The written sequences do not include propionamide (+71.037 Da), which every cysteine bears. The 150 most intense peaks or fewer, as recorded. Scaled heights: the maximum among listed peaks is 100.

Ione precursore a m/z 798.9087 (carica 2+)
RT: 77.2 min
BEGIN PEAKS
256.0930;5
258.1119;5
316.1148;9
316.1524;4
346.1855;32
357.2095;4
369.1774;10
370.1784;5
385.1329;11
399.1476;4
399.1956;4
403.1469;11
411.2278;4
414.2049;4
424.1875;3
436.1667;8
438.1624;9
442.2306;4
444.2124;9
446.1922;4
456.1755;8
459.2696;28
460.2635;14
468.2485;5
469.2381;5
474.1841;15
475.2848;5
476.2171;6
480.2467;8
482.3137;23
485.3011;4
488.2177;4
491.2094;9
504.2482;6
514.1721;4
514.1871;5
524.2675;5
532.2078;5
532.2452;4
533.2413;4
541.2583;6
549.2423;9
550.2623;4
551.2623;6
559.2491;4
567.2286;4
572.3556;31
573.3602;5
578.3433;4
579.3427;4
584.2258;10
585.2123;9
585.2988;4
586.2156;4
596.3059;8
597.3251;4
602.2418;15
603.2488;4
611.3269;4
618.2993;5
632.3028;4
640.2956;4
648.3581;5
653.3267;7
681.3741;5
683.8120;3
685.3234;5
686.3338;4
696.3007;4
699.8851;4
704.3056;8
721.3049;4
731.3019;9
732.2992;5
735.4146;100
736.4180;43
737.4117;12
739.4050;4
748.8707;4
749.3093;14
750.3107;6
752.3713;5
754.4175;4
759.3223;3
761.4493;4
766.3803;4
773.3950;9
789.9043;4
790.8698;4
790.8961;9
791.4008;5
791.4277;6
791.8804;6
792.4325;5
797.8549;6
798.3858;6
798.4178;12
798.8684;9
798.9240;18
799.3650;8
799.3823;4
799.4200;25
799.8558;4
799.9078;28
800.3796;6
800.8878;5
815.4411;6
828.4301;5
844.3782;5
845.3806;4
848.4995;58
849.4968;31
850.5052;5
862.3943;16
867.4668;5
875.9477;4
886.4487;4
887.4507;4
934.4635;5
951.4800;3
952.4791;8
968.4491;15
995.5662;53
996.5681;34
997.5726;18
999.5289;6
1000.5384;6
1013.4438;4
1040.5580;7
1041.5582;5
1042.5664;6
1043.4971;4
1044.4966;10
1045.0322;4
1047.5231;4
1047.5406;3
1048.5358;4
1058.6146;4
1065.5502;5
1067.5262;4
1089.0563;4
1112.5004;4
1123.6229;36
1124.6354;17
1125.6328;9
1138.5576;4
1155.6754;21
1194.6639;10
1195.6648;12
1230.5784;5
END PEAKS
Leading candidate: GTDEAQFIYILGNR [99%]
PTMs: none
Calculated monoisotopic mass: 1595.7944 Da
Mass error: +5.3 ppm
Intensity explained: 50%
Bonds covered: 8 of 13
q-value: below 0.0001
Source protein: Annexin A6 (ANXA6, P08133)
Residues: 193-206
Taxon: Homo sapiens
Cleavage: one end was not made by the enzyme
Assigned peaks: y3+ (346.1855), y4+ (459.2696), y5+ (572.3556), y6+ (735.4146), y7+ (848.4995), y8+ (995.5662), y9+ (1123.6229), y10+ (1194.6639), b4+ (403.1469), b5+ (474.1841), b6+ (602.2418), b7+ (749.3093), b8+ (862.3943), b3-H2O+ (256.0930), b4-H2O+ (385.1329), b5-H2O+ (456.1755), b6-H2O+ (584.2258), b6-NH3+ (585.2123), b7-H2O+ (731.3019), b8-H2O+ (844.3782), parent-H2O++ (789.9043), int(DEA) (316.1148), int(EAQF) (476.2171), y5+ 13C (573.3602), b6-NH3+ 13C (586.2156), b6+ 13C (603.2488), b7-H2O+ 13C (732.2992), y6+ 13C (736.4180), b7+ 13C (750.3107), b8-H2O+ 13C (845.3806), y7+ 13C (849.4968), y7+ 13C2 (850.5052), y8+ 13C (996.5681), y8+ 13C2 (997.5726), y9+ 13C (1124.6354), y9+ 13C2 (1125.6328), y10+ 13C (1195.6648)

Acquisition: Sample from Homo sapiens. Recorded for this sample: material: cerebral cortex; clinical group: chronic traumatic encephalopathy; extract: sarkosyl-insoluble fraction. Protein digestion was performed with trypsin. For these measurements the instrument was timsTOF Pro.